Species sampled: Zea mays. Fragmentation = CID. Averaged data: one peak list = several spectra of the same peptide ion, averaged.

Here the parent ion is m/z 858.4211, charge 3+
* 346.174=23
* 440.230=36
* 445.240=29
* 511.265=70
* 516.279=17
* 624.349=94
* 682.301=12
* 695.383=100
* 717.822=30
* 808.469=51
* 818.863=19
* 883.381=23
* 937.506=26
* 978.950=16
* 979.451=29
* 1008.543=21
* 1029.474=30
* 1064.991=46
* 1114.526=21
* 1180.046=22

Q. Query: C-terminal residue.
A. Arginine, i.e. R.

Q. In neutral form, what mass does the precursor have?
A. 2572.241 Da, i.e. (m/z − 1.00728) × 3.

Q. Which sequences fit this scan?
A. {"TLMVATDWSDKDAMAELAIAGHAR": "99%"}

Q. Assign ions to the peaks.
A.
440.230 → y4
511.265 → y5
624.349 → y6
695.383 → y7
808.469 → y8
937.506 → y9
1008.543 → y10
978.950 → y18(2+)
1029.474 → y19(2+)
1064.991 → y20(2+)
1114.526 → y21(2+)
1180.046 → y22(2+)
346.174 → b3
445.240 → b4
516.279 → b5
682.301 → b12(2+)
717.822 → b13(2+)
818.863 → b15(2+)
883.381 → b16(2+)
979.451 → y18(2+) isotope

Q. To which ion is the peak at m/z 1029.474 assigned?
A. What appears at m/z 1029.474 is y19(2+), namely the last 19 residues (TDWSDKDAMAELAIAGHAR), charge 2+.

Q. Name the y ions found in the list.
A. y4, y5, y6, y7, y8, y9, y10, y18, y19, y20, y21 and y22.

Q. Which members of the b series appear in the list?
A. b3, b4, b5, b12, b13, b15 and b16.

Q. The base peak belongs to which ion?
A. The m/z 695.383 peak is y7, meaning the last 7 residues (AIAGHAR), charge 1+.